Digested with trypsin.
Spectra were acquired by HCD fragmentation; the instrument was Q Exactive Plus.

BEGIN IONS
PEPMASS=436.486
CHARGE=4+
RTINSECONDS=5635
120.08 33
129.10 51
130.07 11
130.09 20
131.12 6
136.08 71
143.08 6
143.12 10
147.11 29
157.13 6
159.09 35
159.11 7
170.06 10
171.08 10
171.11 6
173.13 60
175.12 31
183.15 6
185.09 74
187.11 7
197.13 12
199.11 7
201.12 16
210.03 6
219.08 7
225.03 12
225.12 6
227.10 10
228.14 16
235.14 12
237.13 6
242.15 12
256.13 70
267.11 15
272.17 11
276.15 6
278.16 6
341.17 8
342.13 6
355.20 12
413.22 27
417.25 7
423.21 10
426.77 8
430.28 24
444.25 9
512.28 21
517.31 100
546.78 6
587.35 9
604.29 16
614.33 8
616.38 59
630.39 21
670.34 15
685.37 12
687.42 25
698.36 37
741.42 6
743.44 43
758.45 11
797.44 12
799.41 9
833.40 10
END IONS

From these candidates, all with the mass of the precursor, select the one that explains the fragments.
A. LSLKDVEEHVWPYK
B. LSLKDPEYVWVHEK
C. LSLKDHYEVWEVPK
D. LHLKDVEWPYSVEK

Pick B, LSLKDPEYVWVHEK. Match counts for b and y ions: 2 for A, 7 for B, 2 for C and 2 for D.

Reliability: very high
Fragment annotation:
136.08: immonium Y
173.13: a2
129.10: y1-H2O
698.36: y5
159.09: immonium W
147.11: y1
413.22: y3
512.28: y4
130.09: y1-NH3
201.12: b2
797.44: y6
423.21: int WVH
444.25: int SLKD
341.17: y5-NH3 2+
276.15: y2
342.13: int DPE